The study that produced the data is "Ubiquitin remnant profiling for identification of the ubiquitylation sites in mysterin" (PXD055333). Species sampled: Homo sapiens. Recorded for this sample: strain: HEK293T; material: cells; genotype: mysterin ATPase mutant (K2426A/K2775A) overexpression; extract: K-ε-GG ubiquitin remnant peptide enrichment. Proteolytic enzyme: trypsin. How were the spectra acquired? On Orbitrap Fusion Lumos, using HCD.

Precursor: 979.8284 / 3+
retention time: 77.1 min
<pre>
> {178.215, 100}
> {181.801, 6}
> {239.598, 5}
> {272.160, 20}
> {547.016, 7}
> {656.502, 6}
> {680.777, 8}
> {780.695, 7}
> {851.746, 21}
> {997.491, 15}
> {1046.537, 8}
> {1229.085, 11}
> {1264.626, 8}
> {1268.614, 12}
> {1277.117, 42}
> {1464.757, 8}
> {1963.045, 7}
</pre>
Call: TGLIPSNYVAEQAESIDNPLHEAAK(+114.04)R
Est. probability: 0.60
Close rivals: another sequence or form (prob. 0.40)
Neutral mass: 2936.463 Da
Peak identities:
272.160  b3
1046.537  y18(2+)
1264.626  y10
1268.614  y22-17(2+)
1277.117  y22(2+)
1464.757  y12